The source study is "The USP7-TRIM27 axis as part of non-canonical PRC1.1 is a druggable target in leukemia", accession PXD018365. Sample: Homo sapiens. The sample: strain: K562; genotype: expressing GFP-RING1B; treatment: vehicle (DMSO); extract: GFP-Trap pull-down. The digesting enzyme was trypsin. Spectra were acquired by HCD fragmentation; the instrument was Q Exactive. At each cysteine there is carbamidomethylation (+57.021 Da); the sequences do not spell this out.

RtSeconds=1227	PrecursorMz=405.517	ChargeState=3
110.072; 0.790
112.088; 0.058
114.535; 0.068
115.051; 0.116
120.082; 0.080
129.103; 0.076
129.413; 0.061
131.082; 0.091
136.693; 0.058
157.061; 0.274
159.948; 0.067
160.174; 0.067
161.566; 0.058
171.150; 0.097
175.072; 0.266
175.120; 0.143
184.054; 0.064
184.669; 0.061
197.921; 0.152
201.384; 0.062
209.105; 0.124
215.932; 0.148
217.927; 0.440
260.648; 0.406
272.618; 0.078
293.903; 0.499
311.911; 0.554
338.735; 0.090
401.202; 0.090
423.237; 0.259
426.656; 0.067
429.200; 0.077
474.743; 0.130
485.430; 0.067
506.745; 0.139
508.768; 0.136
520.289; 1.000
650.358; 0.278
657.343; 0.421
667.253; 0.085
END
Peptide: SDM[Oxidation]AHHPTFR - very likely, 95%
Molecular formula: C51H75N17O16S | Monoisotopic mass: 1213.5298 Da | Share of listed intensity explained: 49% | From protein: Lethal(3)malignant brain tumor-like protein 2 (L3MBTL2, Q969R5) | Organism: Homo sapiens
Ion assignments: 175.120 y1, 423.237 y3, 520.289 y4, 260.648 y4(2+), 657.343 y5, 506.745 y8(2+), 474.743 y8-64(2+), 175.072 a2, 209.105 int AH, 110.072 imm(H), 112.088 imm(R-17), 120.082 imm(F)